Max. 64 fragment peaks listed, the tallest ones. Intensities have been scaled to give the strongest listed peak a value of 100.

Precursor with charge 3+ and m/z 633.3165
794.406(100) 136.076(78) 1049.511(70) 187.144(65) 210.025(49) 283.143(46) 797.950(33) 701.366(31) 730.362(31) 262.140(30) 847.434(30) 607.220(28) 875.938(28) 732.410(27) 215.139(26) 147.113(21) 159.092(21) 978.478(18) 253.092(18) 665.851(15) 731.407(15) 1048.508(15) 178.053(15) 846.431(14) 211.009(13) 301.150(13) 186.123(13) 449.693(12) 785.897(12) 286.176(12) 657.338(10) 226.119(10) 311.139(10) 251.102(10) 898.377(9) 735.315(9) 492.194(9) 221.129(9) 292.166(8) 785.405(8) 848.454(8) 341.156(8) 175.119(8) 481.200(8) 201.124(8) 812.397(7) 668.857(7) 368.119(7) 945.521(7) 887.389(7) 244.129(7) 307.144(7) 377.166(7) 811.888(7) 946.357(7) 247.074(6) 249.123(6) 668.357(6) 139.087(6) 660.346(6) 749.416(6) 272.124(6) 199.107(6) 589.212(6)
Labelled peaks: 147.11 is y1 +K, 307.14 is y2 +C[+57.0215], 665.85 is y11^2, 701.37 is y12^2 +A, 794.41 is y13^2 +W, 875.94 is y14^2 +Y, 311.14 is b2 +FY, 657.34 is y11-NH3^2, 785.41 is y13-H2O^2, 785.90 is y13-NH3^2, 283.14 is a2, 136.08 is Y immonium, 159.09 is W immonium
Top hit: FYWAPTREDRIGVC[+57.0215]K
ID confidence: very high
Also possible: none
Molecular formula: C86H128N24O23S
Error: -1.5 ppm
Share of listed intensity explained: 34%
Order not fixed by the main ion series: P5-V13

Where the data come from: The sample was prepared from Arabidopsis thaliana. Recorded for this sample: strain: Col-0; material: seedlings; time: 2 weeks old. The digesting enzyme was trypsin. Instrument used: Q Exactive. Fragmentation used: HCD.